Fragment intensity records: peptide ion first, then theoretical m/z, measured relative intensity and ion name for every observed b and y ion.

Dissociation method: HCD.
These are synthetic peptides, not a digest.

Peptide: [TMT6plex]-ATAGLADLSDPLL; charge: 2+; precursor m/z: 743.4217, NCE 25
(245.1860,6.0) <y2>,(301.2073,1.0) <b1>,(342.2387,93.0) <y3>,(402.2550,2.0) <b2>,(457.2657,12.0) <y4>,(473.2921,3.0) <b3>,
(530.3136,3.0) <b4>,(544.2977,2.0) <y5>,(643.3976,11.0) <b5>,(657.3818,1.0) <y6>,(714.4348,13.0) <b6>,(829.4617,29.0) <b7>,
(942.5458,16.0) <b8>,(1029.5778,17.0) <b9>,(1144.6047,100.0) <b10>

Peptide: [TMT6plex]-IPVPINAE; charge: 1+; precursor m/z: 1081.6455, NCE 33
(219.0975,2.0) <y2>,(333.1405,15.0) <y3>,(343.2543,100.0) <b1>,(440.3070,27.0) <b2>,(446.2245,2.0) <y4>,(539.3754,89.0) <b3>,
(543.2773,75.0) <y5>,(636.4282,3.0) <b4>,(642.3457,3.0) <y6>,(739.3985,26.0) <y7>,(749.5123,10.0) <b5>,(863.5552,7.0) <b6>,
(934.5923,4.0) <b7>

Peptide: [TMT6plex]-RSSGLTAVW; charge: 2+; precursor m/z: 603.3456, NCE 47
(205.0972,85.0) <y1>,(304.1656,10.0) <y2>,(309.1821,57.0) <b4^2>,(365.7241,36.0) <b5^2>,(386.2713,29.0) <b1>,(416.2479,85.0) <b6^2>,
(451.7665,20.0) <b7^2>,(473.3033,7.0) <b2>,(560.3354,9.0) <b3>,(617.3568,61.0) <b4>,(646.3559,10.0) <y6>,(730.4409,59.0) <b5>,
(831.4886,100.0) <b6>,(902.5257,35.0) <b7>

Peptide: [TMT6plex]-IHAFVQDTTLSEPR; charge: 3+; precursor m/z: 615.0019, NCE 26
(175.1190,3.0) <y1>,(240.6602,15.0) <b2^2>,(272.1717,55.0) <y2>,(276.1788,45.0) <b3^2>,(301.1689,1.0) <y5^2>,(343.2543,9.0) <b1>,
(349.7130,100.0) <b4^2>,(351.6927,1.0) <y6^2>,(399.2472,53.0) <b5^2>,(401.2143,10.0) <y3>,(402.2165,3.0) <y7^2>,(463.2765,45.0) <b6^2>,
(480.3132,26.0) <b2>,(488.2463,50.0) <y4>,(520.7900,63.0) <b7^2>,(523.7593,6.0) <y9^2>,(551.3503,53.0) <b3>,(571.3138,18.0) <b8^2>,
(573.2935,4.0) <y10^2>,(601.3304,46.0) <y5>,(621.8376,7.0) <b9^2>,(646.8277,1.0) <y11^2>,(678.3797,2.0) <b10^2>,(698.4187,51.0) <b4>,
(702.3781,46.0) <y6>,(721.8957,2.0) <b11^2>,(786.4170,3.0) <b12^2>,(797.4871,43.0) <b5>,(803.4258,44.0) <y7>,(918.4527,72.0) <y8>,
(925.5457,6.0) <b6>,(1040.5726,4.0) <b7>,(1046.5112,53.0) <y9>,(1141.6204,1.0) <b8>,(1145.5797,14.0) <y10>,(1292.6481,2.0) <y11>

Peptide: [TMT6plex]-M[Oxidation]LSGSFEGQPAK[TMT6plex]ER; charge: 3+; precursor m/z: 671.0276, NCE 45
(175.1190,100.0) <y1>,(304.1616,14.0) <y2>,(331.2133,2.0) <y3^2>,(377.2056,21.0) <b1>,(415.2583,44.0) <y5^2>,(479.2876,3.0) <y6^2>,
(490.2897,10.0) <b2>,(507.7983,35.0) <y7^2>,(572.3196,6.0) <y8^2>,(577.3217,6.0) <b3>,(634.3431,10.0) <b4>,(645.8538,13.0) <y9^2>,
(661.4194,10.0) <y3>,(689.3698,4.0) <y10^2>,(717.8806,16.0) <y11^2>,(721.3752,20.0) <b5>,(732.4565,10.0) <y4>,(761.3966,11.0) <y12^2>,
(817.9386,6.0) <y13^2>,(829.5093,100.0) <y5>,(868.4436,4.0) <b6>,(957.5679,6.0) <y6>,(1014.5894,47.0) <y7>,(1143.6320,21.0) <y8>,
(1290.7003,10.0) <y9>,(1350.6561,3.0) <b11>,(1377.7324,6.0) <y10>,(1434.7539,10.0) <y11>,(1521.7859,9.0) <y12>

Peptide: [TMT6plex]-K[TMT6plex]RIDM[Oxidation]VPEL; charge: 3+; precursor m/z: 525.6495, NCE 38
(132.1019,24.0) <y1>,(261.1445,4.0) <y2>,(358.1973,38.0) <y3>,(372.2682,4.0) <b2^2>,(428.8103,2.0) <b3^2>,(486.3238,100.0) <b4^2>,
(559.8414,71.0) <b5^2>,(609.3757,42.0) <b6^2>,(657.9020,3.0) <b7^2>,(722.4233,21.0) <b8^2>

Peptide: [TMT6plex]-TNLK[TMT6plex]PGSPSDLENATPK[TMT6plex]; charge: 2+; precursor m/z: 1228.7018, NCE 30
(376.2757,5.0) <y1>,(473.3285,100.0) <y2>,(558.3448,5.0) <b3>,(574.3762,14.0) <y3>,(645.4133,4.0) <y4>,(728.4140,4.0) <b10^2>,
(759.4562,10.0) <y5>,(784.9561,3.0) <b11^2>,(906.4988,4.0) <b13^2>,(915.6028,83.0) <b4>,(942.0174,6.0) <b14^2>,(950.0330,8.0) <y14^2>,
(992.5412,19.0) <b15^2>,(1001.5829,25.0) <y7>,(1006.5751,4.0) <y15^2>,(1063.5966,6.0) <y16^2>,(1156.7090,12.0) <b7>,(1300.6946,15.0) <y10>,
(1455.8208,15.0) <b10>,(1541.8009,39.0) <y13>,(1984.0752,6.0) <b15>

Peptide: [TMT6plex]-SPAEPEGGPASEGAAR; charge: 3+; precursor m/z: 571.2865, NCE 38
(175.1190,12.0) <y1>,(246.1561,3.0) <y2>,(317.2022,21.0) <b1>,(374.2146,19.0) <y4>,(379.6932,16.0) <y8^2>,(485.2921,32.0) <b3>,
(503.2572,10.0) <y5>,(549.7623,5.0) <y12^2>,(590.2892,33.0) <y6>,(614.3347,100.0) <b4>,(661.3264,18.0) <y7>,(711.3875,2.0) <b5>,
(758.3792,32.0) <y8>,(815.4006,11.0) <y9>,(840.4301,6.0) <b6>,(872.4221,38.0) <y10>,(897.4515,5.0) <b7>,(954.4730,9.0) <b8>,
(1001.4647,8.0) <y11>,(1098.5175,5.0) <y12>